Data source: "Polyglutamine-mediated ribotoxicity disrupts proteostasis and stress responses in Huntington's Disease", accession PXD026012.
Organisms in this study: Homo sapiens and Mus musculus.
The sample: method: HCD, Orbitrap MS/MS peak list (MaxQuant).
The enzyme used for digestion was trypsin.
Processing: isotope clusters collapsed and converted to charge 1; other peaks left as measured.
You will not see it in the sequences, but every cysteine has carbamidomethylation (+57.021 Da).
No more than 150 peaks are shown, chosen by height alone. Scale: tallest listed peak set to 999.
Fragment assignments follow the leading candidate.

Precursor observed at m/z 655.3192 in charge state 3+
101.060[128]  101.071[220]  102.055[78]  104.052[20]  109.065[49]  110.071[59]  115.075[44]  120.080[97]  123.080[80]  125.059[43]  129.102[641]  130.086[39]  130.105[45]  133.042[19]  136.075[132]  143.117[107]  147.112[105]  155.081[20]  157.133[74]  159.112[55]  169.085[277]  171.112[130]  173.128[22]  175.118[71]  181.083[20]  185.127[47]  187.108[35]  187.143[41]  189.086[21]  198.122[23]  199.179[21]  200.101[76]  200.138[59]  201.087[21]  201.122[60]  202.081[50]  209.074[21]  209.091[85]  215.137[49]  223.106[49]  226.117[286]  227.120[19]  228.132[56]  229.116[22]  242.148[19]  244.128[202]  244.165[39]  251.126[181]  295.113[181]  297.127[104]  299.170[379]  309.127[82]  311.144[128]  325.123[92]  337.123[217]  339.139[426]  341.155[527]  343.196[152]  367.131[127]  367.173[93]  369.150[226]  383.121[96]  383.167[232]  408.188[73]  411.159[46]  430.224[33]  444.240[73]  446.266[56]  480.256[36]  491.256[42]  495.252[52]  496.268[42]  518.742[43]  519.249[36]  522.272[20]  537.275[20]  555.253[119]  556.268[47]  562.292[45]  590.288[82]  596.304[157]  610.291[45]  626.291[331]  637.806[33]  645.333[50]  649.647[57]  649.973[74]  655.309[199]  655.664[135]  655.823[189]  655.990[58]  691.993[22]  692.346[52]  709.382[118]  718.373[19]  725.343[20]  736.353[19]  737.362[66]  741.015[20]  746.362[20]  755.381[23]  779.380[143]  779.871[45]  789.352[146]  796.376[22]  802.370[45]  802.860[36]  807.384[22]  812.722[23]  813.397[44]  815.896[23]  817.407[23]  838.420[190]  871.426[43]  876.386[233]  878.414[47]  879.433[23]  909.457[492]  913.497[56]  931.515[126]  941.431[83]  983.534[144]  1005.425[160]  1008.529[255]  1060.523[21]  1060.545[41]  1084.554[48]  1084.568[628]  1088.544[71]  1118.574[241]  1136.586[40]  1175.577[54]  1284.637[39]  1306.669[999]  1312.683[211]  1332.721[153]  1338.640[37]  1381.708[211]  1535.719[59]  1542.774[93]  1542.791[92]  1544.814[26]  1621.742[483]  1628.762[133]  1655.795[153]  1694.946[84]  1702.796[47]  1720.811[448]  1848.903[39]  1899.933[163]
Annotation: {"147.112": "y1 +K", "408.188": "y3 +NM[+15.9949]", "555.253": "y4 +F", "626.291": "y5 +A", "789.352": "y6 +Y", "876.386": "y7 +S", "1005.425": "y8 +E", "1621.742": "y14", "1720.811": "y15 +V", "1848.903": "y16 +K", "244.128": "b2 +DK", "343.196": "b3 +V", "430.224": "b4 +S", "480.256": "b9²⁺", "1088.544": "b10 +E", "1175.577": "b11 +S", "1338.640": "b12 +Y", "129.102": "y1-H2O", "130.086": "y1-NH3", "491.256": "y4-CH4SO", "562.292": "y5-CH4SO", "941.431": "y8-CH4SO", "802.370": "y14-H2O²⁺", "802.860": "y14-NH3²⁺", "1702.796": "y15-H2O", "226.117": "b2-H2O", "655.309": "prec³⁺", "102.055": "immonium E", "104.052": "immonium M", "120.080": "immonium F", "136.075": "immonium Y", "130.105": "y1-H2O M+1", "227.120": "b2-H2O M+1"}
Peptide: DKVSSKNSLESYAFNM[+15.9949]K
Match confidence: high
Chemical formula: C84H134N22O30S | Calculated mass: 1962.9357 Da | Mass error: +0.0 ppm | Intensity explained: 27% | Cleavages seen: 11 of 16 | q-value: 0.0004 | Neutral mass: 1962.936 Da